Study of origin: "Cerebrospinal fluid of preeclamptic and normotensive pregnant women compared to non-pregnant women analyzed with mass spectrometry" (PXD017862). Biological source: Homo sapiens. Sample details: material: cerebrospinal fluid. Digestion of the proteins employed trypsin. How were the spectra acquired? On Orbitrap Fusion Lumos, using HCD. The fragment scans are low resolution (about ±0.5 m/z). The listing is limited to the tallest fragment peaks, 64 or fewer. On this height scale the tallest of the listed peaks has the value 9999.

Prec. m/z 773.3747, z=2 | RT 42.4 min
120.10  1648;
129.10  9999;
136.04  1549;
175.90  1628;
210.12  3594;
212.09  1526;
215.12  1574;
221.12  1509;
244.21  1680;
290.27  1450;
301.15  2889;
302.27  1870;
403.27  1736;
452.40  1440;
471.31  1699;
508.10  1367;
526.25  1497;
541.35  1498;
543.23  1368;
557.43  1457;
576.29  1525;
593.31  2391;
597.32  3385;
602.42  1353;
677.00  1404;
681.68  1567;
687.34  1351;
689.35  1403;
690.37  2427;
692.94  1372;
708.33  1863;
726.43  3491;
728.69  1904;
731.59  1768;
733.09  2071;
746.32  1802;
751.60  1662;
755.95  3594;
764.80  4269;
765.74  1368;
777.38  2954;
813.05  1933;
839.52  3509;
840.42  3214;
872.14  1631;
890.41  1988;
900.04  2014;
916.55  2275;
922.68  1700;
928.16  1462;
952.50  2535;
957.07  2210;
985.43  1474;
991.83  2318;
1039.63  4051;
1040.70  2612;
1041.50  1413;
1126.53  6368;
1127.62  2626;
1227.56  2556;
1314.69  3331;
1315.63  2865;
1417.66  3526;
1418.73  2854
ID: KCSTSSLLEACTFR (99%)
Monoisotopic mass: 1544.7327 Da | Precursor mass error: +1.4 ppm | Explained intensity: 44% | Bond coverage: 10 of 13 | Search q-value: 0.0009 | Taxon: Homo sapiens | Stretches of unproven order: C11-R14
Peaks accounted for: 120.10 [immonium F]; 215.12 [b2-NH3]; 301.15 [b3-H2O]; 403.27 [b4-NH3]; 526.25 [y4]; 576.29 [b6-H2O]; 597.32 [y5]; 689.35 [b7-H2O]; 690.37 [b7-NH3]; 708.33 [y6-H2O]; 726.43 [y6]; 764.80 [parent-H2O^2]; 839.52 [y7]; 952.50 [y8]; 1039.63 [y9]; 1040.70 [y9 13C]; 1126.53 [y10]; 1127.62 [y10 13C]; 1227.56 [y11]; 1314.69 [y12]; 1315.63 [y12 13C]; 1417.66 [y13]; 1418.73 [y13 13C]